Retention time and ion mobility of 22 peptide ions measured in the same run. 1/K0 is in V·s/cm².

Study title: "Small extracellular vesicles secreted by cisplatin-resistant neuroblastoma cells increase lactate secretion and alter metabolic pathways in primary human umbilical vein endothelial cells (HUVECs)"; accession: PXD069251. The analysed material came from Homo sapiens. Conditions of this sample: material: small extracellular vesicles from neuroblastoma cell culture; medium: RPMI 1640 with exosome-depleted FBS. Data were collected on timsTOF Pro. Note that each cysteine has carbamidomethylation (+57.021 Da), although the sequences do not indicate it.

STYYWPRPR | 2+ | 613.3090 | 20.1 min | 0.916
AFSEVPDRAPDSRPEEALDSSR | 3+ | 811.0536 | 22.7 min | 0.962
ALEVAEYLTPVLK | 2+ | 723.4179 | 47.6 min | 0.994
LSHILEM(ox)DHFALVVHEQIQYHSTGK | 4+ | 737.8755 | 31.1 min | 0.923
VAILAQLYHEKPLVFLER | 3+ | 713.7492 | 46.1 min | 0.943
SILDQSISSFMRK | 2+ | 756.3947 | 20.8 min | 1.000
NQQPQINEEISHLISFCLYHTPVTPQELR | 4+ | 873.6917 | 51.7 min | 1.034
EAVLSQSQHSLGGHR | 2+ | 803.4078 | 11.5 min | 1.081
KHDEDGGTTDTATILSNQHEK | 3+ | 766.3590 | 12.5 min | 0.979
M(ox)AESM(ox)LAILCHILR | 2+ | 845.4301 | 43.0 min | 1.099
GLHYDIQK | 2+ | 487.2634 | 13.7 min | 0.839
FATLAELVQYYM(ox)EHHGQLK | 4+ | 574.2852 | 45.9 min | 0.843
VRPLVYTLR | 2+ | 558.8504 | 23.1 min | 0.899
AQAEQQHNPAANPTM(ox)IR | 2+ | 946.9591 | 12.3 min | 1.127
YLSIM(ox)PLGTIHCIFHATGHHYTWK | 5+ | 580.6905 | 38.9 min | 0.870
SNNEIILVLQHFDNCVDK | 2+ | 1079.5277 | 48.4 min | 1.257
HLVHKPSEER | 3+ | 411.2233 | 8.0 min | 0.728
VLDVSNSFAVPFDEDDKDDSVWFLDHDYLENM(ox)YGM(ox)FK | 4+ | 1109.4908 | 54.1 min | 1.160
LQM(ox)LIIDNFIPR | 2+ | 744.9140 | 49.1 min | 1.034
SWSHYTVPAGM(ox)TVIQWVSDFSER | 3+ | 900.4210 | 52.8 min | 0.960
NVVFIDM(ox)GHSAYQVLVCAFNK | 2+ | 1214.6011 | 47.9 min | 1.289
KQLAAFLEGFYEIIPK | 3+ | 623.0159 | 55.5 min | 0.919